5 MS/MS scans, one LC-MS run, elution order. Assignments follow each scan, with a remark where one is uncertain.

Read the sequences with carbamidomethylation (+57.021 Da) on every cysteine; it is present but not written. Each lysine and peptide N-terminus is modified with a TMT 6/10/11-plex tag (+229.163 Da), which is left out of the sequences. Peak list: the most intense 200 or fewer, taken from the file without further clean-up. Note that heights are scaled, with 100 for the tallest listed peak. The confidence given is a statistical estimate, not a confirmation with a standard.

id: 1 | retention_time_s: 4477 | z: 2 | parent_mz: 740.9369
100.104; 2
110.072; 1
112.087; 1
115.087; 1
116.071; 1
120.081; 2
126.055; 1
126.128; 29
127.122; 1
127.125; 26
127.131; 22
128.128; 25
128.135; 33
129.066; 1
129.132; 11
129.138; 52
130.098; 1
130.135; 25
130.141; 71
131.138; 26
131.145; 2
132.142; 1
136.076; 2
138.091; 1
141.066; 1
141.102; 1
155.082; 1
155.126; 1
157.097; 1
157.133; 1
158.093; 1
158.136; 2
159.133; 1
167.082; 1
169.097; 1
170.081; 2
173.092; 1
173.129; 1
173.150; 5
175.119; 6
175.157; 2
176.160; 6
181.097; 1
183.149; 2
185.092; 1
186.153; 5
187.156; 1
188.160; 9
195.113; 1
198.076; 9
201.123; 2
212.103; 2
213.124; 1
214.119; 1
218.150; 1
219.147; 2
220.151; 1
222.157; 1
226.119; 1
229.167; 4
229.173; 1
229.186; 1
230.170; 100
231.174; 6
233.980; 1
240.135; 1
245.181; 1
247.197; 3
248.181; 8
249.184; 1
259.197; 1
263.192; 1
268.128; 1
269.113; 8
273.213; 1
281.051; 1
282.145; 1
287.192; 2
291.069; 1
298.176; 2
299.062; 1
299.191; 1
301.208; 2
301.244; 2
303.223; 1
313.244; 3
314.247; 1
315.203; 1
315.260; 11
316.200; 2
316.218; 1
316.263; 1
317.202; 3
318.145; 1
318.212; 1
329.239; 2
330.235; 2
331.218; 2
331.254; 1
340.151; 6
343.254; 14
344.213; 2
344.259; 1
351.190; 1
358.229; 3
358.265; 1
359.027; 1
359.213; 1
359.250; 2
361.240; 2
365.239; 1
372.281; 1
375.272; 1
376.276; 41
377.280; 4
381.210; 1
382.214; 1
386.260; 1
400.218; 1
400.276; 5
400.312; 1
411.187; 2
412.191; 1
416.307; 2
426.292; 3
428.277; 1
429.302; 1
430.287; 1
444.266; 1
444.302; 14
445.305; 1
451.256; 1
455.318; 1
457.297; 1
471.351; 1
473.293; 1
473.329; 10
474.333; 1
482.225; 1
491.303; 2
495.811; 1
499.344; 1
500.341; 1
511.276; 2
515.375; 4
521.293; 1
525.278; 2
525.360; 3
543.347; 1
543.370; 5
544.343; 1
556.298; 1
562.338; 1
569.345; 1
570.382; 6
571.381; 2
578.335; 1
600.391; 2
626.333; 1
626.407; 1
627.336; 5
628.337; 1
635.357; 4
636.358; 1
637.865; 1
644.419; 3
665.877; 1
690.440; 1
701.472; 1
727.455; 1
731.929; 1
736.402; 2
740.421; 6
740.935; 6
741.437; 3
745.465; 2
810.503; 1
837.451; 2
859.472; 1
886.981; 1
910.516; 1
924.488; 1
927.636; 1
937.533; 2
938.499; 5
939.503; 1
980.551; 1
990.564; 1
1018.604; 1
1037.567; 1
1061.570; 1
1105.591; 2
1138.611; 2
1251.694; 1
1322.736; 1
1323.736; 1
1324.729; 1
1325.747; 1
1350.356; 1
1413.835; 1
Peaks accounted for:
y1 376.28
y2 491.30
y3 578.34
y4 635.36
y5 736.40
y6 837.45
y7 938.50
y8 1037.57
y9 1138.61
b1 343.25
b2 444.30
b3 543.37
b4 644.42
b5 745.47
b8 990.56
b9 1105.59
y1-18 358.27
y1-17 359.25
y2-18 473.29
b2-18 426.29
b3-18 525.36
b4-18 626.41
b5-18 727.46
a1 315.26
a2 416.31
a3 515.38
parent-18^2 731.93
parent^2 740.94
tag ion 230.17
tag reporter 126.13
tag reporter 127.12
tag reporter 127.13
tag reporter 127.13
tag reporter 128.13
tag reporter 128.14
tag reporter 129.13
tag reporter 129.14
tag reporter 130.14
tag reporter 130.14
tag reporter 131.14
tag reporter 131.15
tag reporter 13C 132.14
tag ion 13C 231.17
a1 13C 316.26
b1 13C 344.26
y1 13C 377.28
b2 13C 445.31
y4 13C 636.36
parent^2 13C 741.44
y7 13C 939.50
Suggested sequence: LTVTTTGSDK
Match probability: 0.99

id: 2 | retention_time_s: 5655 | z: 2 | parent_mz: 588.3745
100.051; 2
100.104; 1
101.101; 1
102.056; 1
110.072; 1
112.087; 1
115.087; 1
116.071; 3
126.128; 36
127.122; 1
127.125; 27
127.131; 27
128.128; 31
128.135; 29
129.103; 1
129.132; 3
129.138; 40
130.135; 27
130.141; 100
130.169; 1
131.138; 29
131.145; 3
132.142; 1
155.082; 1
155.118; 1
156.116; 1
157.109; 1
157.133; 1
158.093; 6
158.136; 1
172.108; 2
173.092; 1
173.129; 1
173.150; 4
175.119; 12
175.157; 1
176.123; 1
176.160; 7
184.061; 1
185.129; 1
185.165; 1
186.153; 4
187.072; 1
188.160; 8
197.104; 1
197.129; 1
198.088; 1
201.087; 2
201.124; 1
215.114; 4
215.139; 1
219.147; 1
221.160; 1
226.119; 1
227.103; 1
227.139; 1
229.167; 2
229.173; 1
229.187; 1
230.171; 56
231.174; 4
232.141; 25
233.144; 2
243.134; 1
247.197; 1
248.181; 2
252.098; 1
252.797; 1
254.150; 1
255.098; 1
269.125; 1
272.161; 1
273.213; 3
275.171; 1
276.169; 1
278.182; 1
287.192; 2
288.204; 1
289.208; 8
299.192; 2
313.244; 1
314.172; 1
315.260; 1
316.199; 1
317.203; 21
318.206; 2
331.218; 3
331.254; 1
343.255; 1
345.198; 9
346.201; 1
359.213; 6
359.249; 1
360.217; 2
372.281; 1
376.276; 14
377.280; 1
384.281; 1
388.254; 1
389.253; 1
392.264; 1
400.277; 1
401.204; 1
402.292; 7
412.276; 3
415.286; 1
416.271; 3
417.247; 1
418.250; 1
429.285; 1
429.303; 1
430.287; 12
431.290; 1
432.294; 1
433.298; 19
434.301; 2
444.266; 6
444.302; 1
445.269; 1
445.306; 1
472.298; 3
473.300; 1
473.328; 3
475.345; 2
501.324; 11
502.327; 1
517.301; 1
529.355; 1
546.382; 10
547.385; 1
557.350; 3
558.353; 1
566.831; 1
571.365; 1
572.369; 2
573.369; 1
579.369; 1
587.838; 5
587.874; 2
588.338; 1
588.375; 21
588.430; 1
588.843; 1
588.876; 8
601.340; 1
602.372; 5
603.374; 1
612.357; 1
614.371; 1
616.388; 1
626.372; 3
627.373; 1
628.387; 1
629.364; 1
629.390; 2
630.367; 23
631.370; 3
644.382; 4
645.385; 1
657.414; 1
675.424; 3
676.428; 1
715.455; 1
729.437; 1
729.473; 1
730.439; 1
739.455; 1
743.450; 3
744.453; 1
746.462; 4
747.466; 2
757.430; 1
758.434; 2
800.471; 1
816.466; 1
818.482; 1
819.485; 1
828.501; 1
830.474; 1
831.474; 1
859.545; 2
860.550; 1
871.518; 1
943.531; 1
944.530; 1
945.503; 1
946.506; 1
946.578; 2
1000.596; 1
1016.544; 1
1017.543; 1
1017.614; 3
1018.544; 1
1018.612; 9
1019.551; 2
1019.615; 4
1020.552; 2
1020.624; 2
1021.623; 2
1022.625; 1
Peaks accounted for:
y1 376.28
y2 433.30
y3 546.38
y4 675.42
y5 746.46
y6 859.55
b1 317.20
b2 430.29
b3 501.32
b4 630.37
b5 743.45
b6 800.47
y1-17 359.25
y2-18 415.29
y2-17 416.27
y3-17 529.36
y4-18 657.41
y5-17 729.44
b2-18 412.28
b4-18 612.36
a1 289.21
a2 402.29
a3 473.33
a4 602.37
a5 715.46
parent-18^2 579.37
parent^2 588.38
LAE internal 314.17
immonium E 102.06
tag ion 230.17
tag reporter 126.13
tag reporter 127.12
tag reporter 127.13
tag reporter 127.13
tag reporter 128.13
tag reporter 128.14
tag reporter 129.13
tag reporter 129.14
tag reporter 130.14
tag reporter 130.14
tag reporter 131.14
tag reporter 131.15
tag reporter 13C 132.14
tag ion 13C 231.17
b1 13C 318.21
y1 13C 377.28
b2 13C 431.29
y2 13C 434.30
b3 13C 502.33
y3 13C 547.39
parent^2 13C 588.88
a4 13C 603.37
b4 13C 631.37
y4 13C 676.43
y5-17 13C 730.44
b5 13C 744.45
y5 13C 747.47
y6 13C 860.55
Suggested sequence: SLAEIGK
Match probability: 0.65
Other contenders: SIAELGK (0.30)
These differ only by I and L, which have the same mass.

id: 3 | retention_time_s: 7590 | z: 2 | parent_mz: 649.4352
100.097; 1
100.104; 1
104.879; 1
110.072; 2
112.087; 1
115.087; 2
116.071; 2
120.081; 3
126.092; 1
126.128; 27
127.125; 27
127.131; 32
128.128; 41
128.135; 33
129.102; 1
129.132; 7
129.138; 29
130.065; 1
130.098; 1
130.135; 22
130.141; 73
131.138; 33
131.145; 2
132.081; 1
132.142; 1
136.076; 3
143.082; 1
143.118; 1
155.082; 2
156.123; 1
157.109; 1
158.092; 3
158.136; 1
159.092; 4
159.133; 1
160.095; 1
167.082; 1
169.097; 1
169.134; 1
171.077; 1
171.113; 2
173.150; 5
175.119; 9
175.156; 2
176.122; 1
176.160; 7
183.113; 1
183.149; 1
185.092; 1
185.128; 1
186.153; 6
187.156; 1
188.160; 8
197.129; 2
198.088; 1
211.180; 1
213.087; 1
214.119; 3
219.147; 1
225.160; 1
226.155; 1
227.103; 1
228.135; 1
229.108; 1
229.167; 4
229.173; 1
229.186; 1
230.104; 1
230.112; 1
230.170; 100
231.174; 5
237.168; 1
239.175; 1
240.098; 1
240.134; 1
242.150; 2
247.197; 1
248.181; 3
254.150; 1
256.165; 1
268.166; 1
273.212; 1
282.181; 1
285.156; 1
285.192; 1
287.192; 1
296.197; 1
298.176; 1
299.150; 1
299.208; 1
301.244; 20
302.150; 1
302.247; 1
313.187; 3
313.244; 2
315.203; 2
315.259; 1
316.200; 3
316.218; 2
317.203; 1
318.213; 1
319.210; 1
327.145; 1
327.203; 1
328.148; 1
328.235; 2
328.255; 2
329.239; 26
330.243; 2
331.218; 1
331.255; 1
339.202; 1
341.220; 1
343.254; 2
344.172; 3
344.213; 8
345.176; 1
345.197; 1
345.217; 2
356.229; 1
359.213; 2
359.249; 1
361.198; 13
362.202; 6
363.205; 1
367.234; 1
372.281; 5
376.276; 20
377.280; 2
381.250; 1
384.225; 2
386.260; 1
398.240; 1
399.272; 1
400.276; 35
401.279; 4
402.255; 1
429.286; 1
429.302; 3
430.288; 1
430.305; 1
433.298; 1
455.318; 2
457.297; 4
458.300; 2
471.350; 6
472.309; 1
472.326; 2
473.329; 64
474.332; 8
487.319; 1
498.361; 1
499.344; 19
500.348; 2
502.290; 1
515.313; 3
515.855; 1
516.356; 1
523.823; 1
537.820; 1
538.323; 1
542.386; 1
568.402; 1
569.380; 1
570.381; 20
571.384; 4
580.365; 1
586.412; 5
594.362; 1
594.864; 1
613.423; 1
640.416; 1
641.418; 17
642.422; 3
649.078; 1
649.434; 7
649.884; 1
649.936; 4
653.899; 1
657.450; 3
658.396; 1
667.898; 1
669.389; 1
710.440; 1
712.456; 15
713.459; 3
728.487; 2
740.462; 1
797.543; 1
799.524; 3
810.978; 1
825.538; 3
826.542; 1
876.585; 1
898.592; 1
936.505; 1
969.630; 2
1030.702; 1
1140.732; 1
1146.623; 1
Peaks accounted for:
y1 376.28
y2 473.33
y3 586.41
y4 657.45
y5 728.49
y6 799.52
y7 898.59
y8 969.63
b1 329.24
b2 400.28
b3 499.34
b4 570.38
b5 641.42
b6 712.46
b7 825.54
y1-17 359.25
y2-18 455.32
y3-18 568.40
y3-17 569.38
a1 301.24
a2 372.28
a3 471.35
a4 542.39
a5 613.42
a7 797.54
parent^2 649.43
AA-28 internal 115.09
AA internal 143.08
AV-28 internal 143.12
AV internal 171.11
AL internal 185.13
AAA internal 214.12
AVA internal 242.15
AAL internal 256.17
ALP internal 282.18
AVAA internal 313.19
AAAL internal 327.20
tag ion 230.17
tag reporter 126.13
tag reporter 127.13
tag reporter 127.13
tag reporter 128.13
tag reporter 128.14
tag reporter 129.13
tag reporter 129.14
tag reporter 130.14
tag reporter 130.14
tag reporter 131.14
tag reporter 131.15
tag reporter 13C 132.14
tag ion 13C 231.17
a1 13C 302.25
b1 13C 330.24
y1 13C 377.28
b2 13C 401.28
y2 13C 474.33
b3 13C 500.35
b4 13C 571.38
b5 13C 642.42
parent^2 13C 649.94
b6 13C 713.46
b7 13C 826.54
Suggested sequence: VAVAAALPK
Match probability: 0.99

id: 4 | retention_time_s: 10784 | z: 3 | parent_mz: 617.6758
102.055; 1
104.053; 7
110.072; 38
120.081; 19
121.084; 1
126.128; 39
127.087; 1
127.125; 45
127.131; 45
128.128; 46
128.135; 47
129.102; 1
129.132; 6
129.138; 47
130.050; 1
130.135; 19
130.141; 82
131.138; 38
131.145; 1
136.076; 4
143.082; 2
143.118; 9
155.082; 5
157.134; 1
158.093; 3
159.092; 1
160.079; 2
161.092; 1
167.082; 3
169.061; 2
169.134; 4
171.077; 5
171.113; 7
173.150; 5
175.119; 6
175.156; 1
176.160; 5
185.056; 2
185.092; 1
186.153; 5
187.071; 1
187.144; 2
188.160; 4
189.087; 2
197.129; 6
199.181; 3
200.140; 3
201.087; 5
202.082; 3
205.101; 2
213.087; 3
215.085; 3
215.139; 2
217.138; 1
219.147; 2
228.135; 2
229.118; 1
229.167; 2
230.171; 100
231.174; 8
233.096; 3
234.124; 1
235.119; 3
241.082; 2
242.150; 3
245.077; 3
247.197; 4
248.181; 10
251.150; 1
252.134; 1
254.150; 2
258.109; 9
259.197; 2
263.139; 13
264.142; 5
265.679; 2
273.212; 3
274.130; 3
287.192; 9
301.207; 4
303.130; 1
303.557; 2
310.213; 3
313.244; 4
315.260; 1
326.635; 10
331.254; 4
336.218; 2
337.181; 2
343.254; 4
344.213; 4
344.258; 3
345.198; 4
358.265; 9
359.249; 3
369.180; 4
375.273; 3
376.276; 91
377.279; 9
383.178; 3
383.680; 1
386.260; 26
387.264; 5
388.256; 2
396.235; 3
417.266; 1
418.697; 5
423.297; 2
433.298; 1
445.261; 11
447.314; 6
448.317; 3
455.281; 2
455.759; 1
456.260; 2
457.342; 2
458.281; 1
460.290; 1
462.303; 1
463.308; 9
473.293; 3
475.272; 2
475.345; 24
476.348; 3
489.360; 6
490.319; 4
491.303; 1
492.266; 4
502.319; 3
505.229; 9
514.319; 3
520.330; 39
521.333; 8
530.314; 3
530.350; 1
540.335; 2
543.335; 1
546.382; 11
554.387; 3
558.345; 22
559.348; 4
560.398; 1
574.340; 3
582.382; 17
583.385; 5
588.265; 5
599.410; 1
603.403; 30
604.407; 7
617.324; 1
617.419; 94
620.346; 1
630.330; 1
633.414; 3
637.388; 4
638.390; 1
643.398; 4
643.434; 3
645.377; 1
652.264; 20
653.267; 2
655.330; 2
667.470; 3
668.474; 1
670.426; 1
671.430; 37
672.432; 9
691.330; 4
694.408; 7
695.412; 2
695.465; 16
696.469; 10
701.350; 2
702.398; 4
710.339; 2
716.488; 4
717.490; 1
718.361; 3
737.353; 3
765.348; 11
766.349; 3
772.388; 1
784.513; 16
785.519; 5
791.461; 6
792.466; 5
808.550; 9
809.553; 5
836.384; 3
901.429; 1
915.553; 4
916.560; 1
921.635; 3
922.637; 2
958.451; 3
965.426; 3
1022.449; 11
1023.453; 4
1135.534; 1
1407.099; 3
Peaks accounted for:
y1 376.28
y2 475.35
y3 546.38
y4 603.40
y5 716.49
b2 505.23
b3 652.26
b4 765.35
b5 836.38
b6 965.43
b7 1022.45
b8 1135.53
y1-18 358.27
y1-17 359.25
b3-64 588.27
b4-64 701.35
b5-64 772.39
b6-64 901.43
b7-64 958.45
a4 737.35
GAV internal 228.14
IGA internal 242.15
AEG internal 258.11
immonium E 102.06
immonium M 104.05
tag ion 230.17
tag reporter 126.13
tag reporter 127.13
tag reporter 127.13
tag reporter 128.13
tag reporter 128.14
tag reporter 129.13
tag reporter 129.14
tag reporter 130.14
tag reporter 130.14
tag reporter 131.14
tag reporter 131.15
tag ion 13C 231.17
y1 13C 377.28
y2 13C 476.35
y4 13C 604.41
b3 13C 653.27
y5 13C 717.49
b4 13C 766.35
b7 13C 1023.45
Suggested sequence: CDM[+15.9949]IAEGIIGAVK
Match probability: 0.98
Likely also present: GVPVLLLHPGFNK, 3+, precursor 617.06. Ions: b2 386.26, y2 490.32, b4 582.38, y3 637.39, y4 694.41, b5 695.47, y5 791.46, b6 808.55, b7 921.64

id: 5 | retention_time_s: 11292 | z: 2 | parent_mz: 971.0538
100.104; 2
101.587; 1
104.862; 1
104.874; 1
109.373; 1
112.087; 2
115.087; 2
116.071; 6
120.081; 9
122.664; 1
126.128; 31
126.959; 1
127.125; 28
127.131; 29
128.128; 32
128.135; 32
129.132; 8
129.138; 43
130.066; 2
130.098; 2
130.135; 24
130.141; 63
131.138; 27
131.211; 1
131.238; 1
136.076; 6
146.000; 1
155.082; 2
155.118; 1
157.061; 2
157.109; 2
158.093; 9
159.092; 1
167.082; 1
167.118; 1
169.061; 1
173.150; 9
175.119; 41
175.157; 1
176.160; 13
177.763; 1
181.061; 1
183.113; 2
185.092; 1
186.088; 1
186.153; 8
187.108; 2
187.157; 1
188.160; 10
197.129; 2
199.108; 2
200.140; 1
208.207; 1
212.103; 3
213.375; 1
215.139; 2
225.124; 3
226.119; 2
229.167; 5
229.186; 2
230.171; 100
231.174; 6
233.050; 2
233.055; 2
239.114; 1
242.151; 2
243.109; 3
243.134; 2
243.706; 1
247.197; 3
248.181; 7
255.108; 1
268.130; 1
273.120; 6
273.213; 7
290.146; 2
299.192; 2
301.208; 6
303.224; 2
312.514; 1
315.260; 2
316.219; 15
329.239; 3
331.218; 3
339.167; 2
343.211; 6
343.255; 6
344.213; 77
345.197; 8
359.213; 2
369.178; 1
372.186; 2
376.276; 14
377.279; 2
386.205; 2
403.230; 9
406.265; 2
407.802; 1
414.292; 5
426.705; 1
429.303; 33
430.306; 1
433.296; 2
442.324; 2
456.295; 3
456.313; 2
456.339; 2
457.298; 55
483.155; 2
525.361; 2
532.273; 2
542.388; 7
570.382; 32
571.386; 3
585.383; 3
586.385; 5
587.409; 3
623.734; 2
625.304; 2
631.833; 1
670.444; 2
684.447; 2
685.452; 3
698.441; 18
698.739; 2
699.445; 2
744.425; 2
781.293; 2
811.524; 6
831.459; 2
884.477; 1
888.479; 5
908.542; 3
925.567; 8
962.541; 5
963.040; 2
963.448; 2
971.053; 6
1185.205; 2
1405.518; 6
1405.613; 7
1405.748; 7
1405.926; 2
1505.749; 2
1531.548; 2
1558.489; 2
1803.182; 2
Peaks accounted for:
y1 175.12
y2 290.15
y3 403.23
y4 532.27
y6 744.43
y7 831.46
y8 888.48
b1 344.21
b2 457.30
b3 570.38
b4 698.44
b5 811.52
b6 925.57
y1-18 157.11
y1-17 158.09
y2-17 273.12
y3-17 386.21
b6-17 908.54
a1 316.22
a2 429.30
a3 542.39
a4 670.44
parent-17^2 962.54
parent^2 971.05
QG internal 186.09
SV internal 187.11
IE-28 internal 215.14
IE-18 internal 225.12
LQ internal 242.15
NQ internal 243.11
IE internal 243.13
QGSV internal 372.19
immonium R-17 112.09
tag ion 230.17
tag reporter 126.13
tag reporter 127.13
tag reporter 127.13
tag reporter 128.13
tag reporter 128.14
tag reporter 129.13
tag reporter 129.14
tag reporter 130.14
tag reporter 130.14
tag reporter 131.14
tag ion 13C 231.17
a2 13C 430.31
b3 13C 571.39
b4 13C 699.45
parent-17^2 13C 963.04
Suggested sequence: NLLQLNQGSVIELDR
Match probability: 0.99

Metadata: Enzymatic digestion was performed using trypsin. Spectra were recorded on Q Exactive HF using HCD fragmentation.